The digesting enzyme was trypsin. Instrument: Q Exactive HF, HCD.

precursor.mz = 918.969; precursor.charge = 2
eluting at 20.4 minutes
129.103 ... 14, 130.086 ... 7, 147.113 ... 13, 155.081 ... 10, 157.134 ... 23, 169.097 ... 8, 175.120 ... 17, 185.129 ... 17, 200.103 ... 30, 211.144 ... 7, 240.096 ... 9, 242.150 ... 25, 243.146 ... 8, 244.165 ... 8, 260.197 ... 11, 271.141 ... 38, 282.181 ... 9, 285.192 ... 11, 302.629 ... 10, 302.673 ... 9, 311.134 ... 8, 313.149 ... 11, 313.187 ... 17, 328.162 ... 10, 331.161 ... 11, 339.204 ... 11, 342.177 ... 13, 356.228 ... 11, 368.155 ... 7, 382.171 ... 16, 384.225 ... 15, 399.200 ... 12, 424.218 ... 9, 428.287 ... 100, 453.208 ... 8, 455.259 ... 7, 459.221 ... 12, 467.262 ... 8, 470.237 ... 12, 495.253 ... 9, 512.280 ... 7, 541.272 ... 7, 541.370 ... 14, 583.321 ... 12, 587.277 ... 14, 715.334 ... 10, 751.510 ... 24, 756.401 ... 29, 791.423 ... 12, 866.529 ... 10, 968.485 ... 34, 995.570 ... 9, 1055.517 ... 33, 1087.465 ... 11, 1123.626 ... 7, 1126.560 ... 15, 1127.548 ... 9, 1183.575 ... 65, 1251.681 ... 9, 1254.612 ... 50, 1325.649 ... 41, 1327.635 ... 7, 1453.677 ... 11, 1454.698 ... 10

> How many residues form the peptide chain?
The peptide has 19 residues.

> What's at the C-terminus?
Arginine [R].

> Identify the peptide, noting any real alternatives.
AIGAAQAAGASPDAYYALR
Posterior probability: 99%
Close rivals: none

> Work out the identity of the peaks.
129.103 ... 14 [none], 130.086 ... 7 [none], 147.113 ... 13 [none], 155.081 ... 10 [none], 157.134 ... 23 [a2], 169.097 ... 8 [none], 175.120 ... 17 [y1], 185.129 ... 17 [b2], 200.103 ... 30 [GAA internal], 211.144 ... 7 [none], 240.096 ... 9 [none], 242.150 ... 25 [b3], 243.146 ... 8 [none], 244.165 ... 8 [none], 260.197 ... 11 [none], 271.141 ... 38 [AAQ internal], 282.181 ... 9 [none], 285.192 ... 11 [a4], 302.629 ... 10 [none], 302.673 ... 9 [none], 311.134 ... 8 [none], 313.149 ... 11 [GASP internal], 313.187 ... 17 [b4], 328.162 ... 10 [GAAQ internal], 331.161 ... 11 [none], 339.204 ... 11 [none], 342.177 ... 13 [AAQA internal], 356.228 ... 11 [a5], 368.155 ... 7 [none], 382.171 ... 16 [none], 384.225 ... 15 [b5], 399.200 ... 12 [none], 424.218 ... 9 [none], 428.287 ... 100 [none], 453.208 ... 8 [none], 455.259 ... 7 [none], 459.221 ... 12 [none], 467.262 ... 8 [none], 470.237 ... 12 [none], 495.253 ... 9 [b6-NH3], 512.280 ... 7 [b6], 541.272 ... 7 [none], 541.370 ... 14 [none], 583.321 ... 12 [b7], 587.277 ... 14 [none], 715.334 ... 10 [none], 751.510 ... 24 [none], 756.401 ... 29 [y6], 791.423 ... 12 [none], 866.529 ... 10 [none], 968.485 ... 34 [y8], 995.570 ... 9 [none], 1055.517 ... 33 [y9], 1087.465 ... 11 [none], 1123.626 ... 7 [none], 1126.560 ... 15 [y10], 1127.548 ... 9 [none], 1183.575 ... 65 [y11], 1251.681 ... 9 [none], 1254.612 ... 50 [y12], 1325.649 ... 41 [y13], 1327.635 ... 7 [none], 1453.677 ... 11 [none], 1454.698 ... 10 [none]

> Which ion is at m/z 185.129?
m/z 185.129 = b2; the first 2 residues (AI), charge 1+.

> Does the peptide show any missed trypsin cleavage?
Zero.

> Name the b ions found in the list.
b2, b3, b4, b5, b6 and b7.